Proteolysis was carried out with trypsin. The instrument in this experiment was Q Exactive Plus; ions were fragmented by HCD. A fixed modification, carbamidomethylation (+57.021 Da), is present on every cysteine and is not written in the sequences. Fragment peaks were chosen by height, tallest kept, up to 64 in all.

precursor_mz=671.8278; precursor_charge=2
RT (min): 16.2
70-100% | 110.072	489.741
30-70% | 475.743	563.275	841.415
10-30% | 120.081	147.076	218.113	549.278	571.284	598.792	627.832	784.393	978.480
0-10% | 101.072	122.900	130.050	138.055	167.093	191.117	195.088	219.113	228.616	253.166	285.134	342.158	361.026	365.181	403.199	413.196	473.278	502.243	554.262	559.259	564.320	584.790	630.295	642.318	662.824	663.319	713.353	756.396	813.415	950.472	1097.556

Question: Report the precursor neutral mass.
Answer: 1341.641 Da, which is the difference m/z − 1.00728 multiplied by 2.

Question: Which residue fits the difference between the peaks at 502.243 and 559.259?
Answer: Observed difference: 57.016. Matching residue: glycine (G). Residue mass: 57.021.

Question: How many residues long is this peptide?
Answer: 13 amino acid residues.

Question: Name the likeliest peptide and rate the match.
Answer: LRDADAAAGHFAQ
Match confidence: secure

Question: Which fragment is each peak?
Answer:
mz,ion
101.072,imm(Q)
110.072,imm(H)
120.081,imm(F)
130.050,y(1)-NH3
147.076,y(1)
167.093,GH-CO internal
191.117,FA-CO internal
195.088,GH internal
218.113,y(2)
219.113,FA internal
253.166,b(2)-NH3
285.134,HF internal
342.158,GHF internal
365.181,y(3)
413.196,AGHF internal
489.741,b(10)²⁺
502.243,y(4)
554.262,b(5)-NH3
559.259,y(5)
563.275,b(11)²⁺
571.284,b(5)
598.792,b(12)²⁺
630.295,y(6)
642.318,b(6)
662.824,p-H2O²⁺
663.319,p-NH3²⁺
713.353,b(7)
756.396,a(8)
784.393,b(8)
813.415,a(9)
841.415,b(9)
950.472,a(10)
978.480,b(10)

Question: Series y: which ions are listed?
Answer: y1, y2, y3, y4, y5 and y6.